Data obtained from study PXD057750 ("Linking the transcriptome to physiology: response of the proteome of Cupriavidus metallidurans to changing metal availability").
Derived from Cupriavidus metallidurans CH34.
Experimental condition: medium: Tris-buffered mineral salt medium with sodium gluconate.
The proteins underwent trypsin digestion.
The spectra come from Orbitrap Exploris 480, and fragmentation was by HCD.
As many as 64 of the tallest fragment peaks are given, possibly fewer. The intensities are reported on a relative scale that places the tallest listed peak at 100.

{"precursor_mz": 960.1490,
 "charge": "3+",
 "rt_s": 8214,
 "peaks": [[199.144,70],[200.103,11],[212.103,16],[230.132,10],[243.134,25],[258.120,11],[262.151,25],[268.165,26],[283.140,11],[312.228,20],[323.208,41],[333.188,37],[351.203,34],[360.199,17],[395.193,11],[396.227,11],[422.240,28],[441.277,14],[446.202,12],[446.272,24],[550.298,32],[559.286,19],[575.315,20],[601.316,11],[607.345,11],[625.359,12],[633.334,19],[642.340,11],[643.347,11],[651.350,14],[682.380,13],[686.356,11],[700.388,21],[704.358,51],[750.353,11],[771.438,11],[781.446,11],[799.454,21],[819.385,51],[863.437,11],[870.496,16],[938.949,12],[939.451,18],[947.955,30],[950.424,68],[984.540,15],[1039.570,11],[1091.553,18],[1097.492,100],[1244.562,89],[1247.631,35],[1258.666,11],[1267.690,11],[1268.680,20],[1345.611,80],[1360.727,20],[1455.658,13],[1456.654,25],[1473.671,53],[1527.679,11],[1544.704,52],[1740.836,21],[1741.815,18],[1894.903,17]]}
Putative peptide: VVIETTGVANPGPVAQTFFMDEEIASR - 0.99
Modified residues: none
Formula: C127H200N32O42S
Error: +1.1 ppm
Cleavages seen: 19 of 26
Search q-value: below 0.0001
Protein match: Cobalamin synthesis protein, P47K (Putative GTPase) (yjiA, Q1LS63)
Observed mass: 2877.425 Da
Interpreted peaks:
199.144	b_2
200.103	int AQ
212.103	int NP
243.134	int IE
262.151	y_2
268.165	int PVA
283.140	int ANP
312.228	b_3
333.188	y_3
351.203	int PGPV
396.227	int PVAQ
422.240	int PGPVA
446.272	y_4
550.298	int PGPVAQ
575.315	y_5
625.359	b_6-H2O
682.380	b_7-H2O
700.388	b_7
704.358	y_6
781.446	b_8-H2O
799.454	b_8
819.385	y_7
870.496	b_9
938.949	y_17-H2O++
939.451	y_17-H2O++ 13C
947.955	y_17++
950.424	y_8
984.540	b_10
1097.492	y_9
1244.562	y_10
1345.611	y_11
1455.658	y_12-H2O
1456.654	y_12-NH3
1473.671	y_12
1527.679	y_13-NH3
1544.704	y_13
1740.836	y_15
1894.903	y_17